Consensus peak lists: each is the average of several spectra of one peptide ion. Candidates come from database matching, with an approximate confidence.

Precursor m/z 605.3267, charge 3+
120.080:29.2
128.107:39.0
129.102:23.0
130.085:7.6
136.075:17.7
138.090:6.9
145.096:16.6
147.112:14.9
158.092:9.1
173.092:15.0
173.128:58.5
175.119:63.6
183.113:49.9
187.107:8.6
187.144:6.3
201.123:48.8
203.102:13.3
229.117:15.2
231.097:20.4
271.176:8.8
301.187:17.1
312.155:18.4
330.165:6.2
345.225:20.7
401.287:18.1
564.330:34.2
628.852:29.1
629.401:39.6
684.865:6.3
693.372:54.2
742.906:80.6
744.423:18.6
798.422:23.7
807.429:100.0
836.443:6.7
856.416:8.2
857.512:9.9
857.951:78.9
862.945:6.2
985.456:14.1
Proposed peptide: VTEVEENRIDVEILR
Est. probability: 99%
Close rivals: nothing close
Calculated mass: 1812.9581 Da
Explained intensity: 76%
Taxon: Homo sapiens
Ions assigned: y1-NH3+ (158.092), a2+ (173.128), y1+ (175.119), b2-H2O+ (183.113), b2+ (201.123), int(TE-CO) (203.102), int(EV) (229.117), int(TE) (231.097), y2-NH3+ (271.176), b3-H2O+ (312.155), b3+ (330.165), y3+ (401.287), y9++ (564.330), y10++ (628.852), y5+ (629.401), y11-NH3++ (684.865), y11++ (693.372), y12++ (742.906), y6+ (744.423), y13-H2O++ (798.422), y13++ (807.429), y7+ (857.512), y14++ (857.951)

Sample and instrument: In terms of species, the sample is from Homo sapiens. These are HCD spectra.